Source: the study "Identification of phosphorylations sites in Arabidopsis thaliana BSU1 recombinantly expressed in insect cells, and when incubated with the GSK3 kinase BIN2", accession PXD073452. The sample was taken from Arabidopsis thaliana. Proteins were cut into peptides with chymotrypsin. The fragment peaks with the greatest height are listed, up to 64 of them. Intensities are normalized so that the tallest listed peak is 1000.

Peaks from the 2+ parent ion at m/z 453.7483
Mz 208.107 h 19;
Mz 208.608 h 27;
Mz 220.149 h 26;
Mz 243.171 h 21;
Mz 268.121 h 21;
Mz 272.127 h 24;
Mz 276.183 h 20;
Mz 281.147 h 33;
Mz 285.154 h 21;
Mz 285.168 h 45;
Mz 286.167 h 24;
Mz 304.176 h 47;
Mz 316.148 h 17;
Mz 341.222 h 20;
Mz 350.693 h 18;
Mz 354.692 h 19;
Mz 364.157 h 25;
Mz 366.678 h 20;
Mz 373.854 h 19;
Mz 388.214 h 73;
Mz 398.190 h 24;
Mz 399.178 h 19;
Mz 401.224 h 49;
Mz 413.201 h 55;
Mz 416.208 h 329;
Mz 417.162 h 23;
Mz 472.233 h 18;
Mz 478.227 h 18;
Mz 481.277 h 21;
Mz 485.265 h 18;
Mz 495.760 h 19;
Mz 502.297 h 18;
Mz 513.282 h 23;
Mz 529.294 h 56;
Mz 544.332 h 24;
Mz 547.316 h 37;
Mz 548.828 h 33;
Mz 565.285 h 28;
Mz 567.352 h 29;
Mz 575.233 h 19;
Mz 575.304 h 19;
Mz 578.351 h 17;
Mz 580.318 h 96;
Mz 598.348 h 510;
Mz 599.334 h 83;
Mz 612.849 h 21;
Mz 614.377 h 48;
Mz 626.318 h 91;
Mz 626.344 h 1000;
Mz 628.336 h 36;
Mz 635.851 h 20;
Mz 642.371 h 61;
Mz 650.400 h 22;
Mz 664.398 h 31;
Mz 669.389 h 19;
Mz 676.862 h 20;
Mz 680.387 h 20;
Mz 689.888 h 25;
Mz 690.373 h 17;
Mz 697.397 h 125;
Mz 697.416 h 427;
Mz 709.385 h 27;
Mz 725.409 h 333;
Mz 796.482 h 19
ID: QRMPLVY
Reliability: medium, 80%
Observed mass: 905.482 Da
Marked peaks: 626.34 (b5); 598.35 (a5); 697.42 (a6); 725.41 (b6); 416.21 (b3); 388.21 (a3); 285.17 (b2); 281.15 (y2); 398.19 (b3-H2O); 354.69 (b6-NH3++); 399.18 (b3-NH3)